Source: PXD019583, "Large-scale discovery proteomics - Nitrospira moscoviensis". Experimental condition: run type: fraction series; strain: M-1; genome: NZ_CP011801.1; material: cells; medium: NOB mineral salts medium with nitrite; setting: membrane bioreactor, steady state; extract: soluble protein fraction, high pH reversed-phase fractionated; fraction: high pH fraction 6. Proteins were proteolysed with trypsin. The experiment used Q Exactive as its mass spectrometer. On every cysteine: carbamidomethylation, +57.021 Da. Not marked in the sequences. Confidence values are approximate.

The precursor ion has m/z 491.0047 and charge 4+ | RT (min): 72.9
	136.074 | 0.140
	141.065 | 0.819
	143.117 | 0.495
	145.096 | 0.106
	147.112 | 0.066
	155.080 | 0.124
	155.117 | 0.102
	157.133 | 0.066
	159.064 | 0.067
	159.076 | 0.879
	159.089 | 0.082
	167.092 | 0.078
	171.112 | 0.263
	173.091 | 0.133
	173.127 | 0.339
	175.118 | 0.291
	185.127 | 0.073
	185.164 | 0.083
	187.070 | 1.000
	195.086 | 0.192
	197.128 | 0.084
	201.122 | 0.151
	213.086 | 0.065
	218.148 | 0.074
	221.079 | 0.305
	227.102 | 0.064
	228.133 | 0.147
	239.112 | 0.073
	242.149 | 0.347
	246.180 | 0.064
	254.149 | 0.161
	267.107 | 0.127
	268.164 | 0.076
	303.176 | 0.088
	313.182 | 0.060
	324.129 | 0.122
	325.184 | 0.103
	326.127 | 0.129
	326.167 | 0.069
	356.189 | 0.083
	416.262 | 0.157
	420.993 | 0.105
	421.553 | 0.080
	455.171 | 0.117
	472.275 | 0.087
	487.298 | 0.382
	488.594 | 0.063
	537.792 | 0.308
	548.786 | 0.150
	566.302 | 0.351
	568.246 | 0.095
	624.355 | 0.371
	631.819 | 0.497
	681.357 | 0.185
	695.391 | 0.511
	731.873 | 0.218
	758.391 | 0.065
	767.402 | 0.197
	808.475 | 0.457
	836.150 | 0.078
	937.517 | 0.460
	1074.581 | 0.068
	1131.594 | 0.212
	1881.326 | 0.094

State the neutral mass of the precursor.
1959.990 Da; that is (m/z − 1.00728) times 4.

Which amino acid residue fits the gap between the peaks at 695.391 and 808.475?
A gap of 113.084 fits leucine or isoleucine (L/I), residue mass 113.084.

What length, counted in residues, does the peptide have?
19 residues long.

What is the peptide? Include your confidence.
GEAGLATVMGHEIAHALQR
P(correct): 99%
Other candidates: none

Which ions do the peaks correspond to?
- 187.070: b2
- 159.076: a2
- 695.391: y6
- 631.819: y11++
- 143.117: int(GL-CO)
- 937.517: y8
- 808.475: y7
- 487.298: y4
- 624.355: y5
- 566.302: y10++
- 242.149: int(LQ)
- 173.127: int(TV-CO)
- 537.792: y9++
- 175.118: y1
- 171.112: int(GL)
- 731.873: y13++
- 1131.594: y10
- 767.402: y14++
- 195.086: int(GH)
- 681.357: y12++
- 416.262: y3
- 201.122: int(TV)
- 173.091: int(AT)
- 326.127: int(MGH)
- 267.107: int(HE)
- 155.080: int(AT-H2O)
- 324.129: int(GHE)
- 455.171: int(MGHE)
- 145.096: int(AT-CO)
- 303.176: y2
- 421.553: y11+++
- 167.092: int(GH-CO)
- 185.127: int(LA)
- 239.112: int(HE-CO)
- 1074.581: y9
- 157.133: int(LA-CO)
- 758.391: y14-H2O++
- 313.182: y8+++

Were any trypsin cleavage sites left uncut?
No, none.

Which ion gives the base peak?
m/z 187.070 is labelled b2, which refers to the first 2 residues (GE), charge 1+.